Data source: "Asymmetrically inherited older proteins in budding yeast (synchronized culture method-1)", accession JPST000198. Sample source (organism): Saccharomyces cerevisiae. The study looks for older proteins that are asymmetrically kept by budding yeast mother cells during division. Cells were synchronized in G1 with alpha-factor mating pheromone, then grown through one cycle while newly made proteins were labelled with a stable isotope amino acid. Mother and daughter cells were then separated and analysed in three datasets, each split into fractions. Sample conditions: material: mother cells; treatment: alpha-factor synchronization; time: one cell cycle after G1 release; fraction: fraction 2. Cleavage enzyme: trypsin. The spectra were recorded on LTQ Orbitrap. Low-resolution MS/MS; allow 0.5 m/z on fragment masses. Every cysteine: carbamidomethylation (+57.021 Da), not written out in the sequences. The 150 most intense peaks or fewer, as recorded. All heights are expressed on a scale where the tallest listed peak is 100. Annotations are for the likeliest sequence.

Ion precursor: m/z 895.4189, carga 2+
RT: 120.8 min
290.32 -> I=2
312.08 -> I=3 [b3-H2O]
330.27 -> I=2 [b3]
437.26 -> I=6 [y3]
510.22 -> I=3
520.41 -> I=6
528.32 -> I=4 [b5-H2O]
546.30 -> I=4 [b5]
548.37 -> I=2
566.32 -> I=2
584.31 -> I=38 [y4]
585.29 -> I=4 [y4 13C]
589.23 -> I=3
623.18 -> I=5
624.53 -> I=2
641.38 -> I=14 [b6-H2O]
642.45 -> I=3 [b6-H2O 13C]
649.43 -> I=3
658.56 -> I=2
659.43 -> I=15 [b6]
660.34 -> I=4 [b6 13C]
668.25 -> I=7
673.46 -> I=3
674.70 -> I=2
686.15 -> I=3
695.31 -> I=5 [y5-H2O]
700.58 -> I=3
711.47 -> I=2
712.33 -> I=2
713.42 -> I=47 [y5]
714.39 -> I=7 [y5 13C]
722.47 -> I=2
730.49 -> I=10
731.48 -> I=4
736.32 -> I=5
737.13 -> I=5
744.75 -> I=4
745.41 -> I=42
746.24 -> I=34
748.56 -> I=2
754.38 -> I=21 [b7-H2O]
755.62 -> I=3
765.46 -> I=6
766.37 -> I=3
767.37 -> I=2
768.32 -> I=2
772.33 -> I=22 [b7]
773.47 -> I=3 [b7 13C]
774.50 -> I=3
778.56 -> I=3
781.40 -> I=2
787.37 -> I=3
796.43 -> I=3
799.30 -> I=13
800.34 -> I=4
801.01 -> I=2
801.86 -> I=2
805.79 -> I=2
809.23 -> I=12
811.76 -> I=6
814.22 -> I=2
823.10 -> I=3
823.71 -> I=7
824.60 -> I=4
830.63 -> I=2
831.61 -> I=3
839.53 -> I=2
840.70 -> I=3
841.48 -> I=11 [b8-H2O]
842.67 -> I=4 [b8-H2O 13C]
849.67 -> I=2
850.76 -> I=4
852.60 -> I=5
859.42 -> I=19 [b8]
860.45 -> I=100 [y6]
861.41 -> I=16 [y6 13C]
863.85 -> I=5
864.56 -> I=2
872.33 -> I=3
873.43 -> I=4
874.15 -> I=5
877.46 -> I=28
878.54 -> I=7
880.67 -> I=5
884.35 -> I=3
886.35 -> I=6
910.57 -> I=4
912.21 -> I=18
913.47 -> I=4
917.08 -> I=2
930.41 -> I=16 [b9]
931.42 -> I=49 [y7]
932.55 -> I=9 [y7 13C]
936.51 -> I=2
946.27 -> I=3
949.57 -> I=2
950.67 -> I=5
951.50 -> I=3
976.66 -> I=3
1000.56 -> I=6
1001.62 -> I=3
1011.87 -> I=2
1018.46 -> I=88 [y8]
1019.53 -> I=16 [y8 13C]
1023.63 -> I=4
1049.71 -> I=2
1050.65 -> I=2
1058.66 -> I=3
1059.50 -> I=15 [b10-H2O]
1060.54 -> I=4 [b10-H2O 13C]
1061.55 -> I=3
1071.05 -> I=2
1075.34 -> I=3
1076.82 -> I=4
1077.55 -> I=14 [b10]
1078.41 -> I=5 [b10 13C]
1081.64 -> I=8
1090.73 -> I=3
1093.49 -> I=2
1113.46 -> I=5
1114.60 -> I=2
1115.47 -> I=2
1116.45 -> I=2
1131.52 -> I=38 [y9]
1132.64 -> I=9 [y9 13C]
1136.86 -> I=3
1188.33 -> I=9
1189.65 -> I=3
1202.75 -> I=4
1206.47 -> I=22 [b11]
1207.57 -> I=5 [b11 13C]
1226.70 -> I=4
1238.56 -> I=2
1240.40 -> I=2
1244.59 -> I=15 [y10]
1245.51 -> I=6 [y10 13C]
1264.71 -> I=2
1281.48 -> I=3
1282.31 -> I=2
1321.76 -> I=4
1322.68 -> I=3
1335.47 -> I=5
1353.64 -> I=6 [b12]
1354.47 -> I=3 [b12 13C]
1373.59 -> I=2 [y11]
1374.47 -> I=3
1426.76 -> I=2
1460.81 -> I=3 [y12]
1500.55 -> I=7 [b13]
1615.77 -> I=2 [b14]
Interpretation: SELSEILSAFEFM[+15.9949]DR
Match probability: 0.99
Modifications: oxidation on M13
Calculated mass: 1788.8240 Da
Precursor mass error: -0.4 ppm
Intensity explained: 58%
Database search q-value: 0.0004
Order taken from the database: S1-L3